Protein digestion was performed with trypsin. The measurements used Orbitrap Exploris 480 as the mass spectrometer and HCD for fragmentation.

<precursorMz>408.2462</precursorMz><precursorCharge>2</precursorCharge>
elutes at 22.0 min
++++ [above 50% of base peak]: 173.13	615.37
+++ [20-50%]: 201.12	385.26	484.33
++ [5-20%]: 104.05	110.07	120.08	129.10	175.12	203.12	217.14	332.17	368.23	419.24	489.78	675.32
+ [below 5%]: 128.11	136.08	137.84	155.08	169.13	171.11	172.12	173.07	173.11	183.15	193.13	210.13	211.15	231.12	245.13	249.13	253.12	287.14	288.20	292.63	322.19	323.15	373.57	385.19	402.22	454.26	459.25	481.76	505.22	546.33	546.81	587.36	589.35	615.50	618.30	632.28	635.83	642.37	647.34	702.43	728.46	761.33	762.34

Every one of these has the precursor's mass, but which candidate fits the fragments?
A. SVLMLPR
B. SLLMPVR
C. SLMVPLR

(C)
The matched b and y ions number 3 for A, 4 for B and 8 for C.

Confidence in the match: 0.99
Marked peaks: imm(M) = 104.05 | a(2) = 173.13 | y(1) = 175.12 | int PL-CO = 183.15 | b(2) = 201.12 | int MV-CO = 203.12 | int PL = 211.15 | int LM-CO = 217.14 | int MV = 231.12 | int LM = 245.13 | y(2) = 288.20 | b(3) = 332.17 | y(3)-NH3 = 368.23 | y(3) = 385.26 | y(4) = 484.33 | y(5) = 615.37 | y(6) = 728.46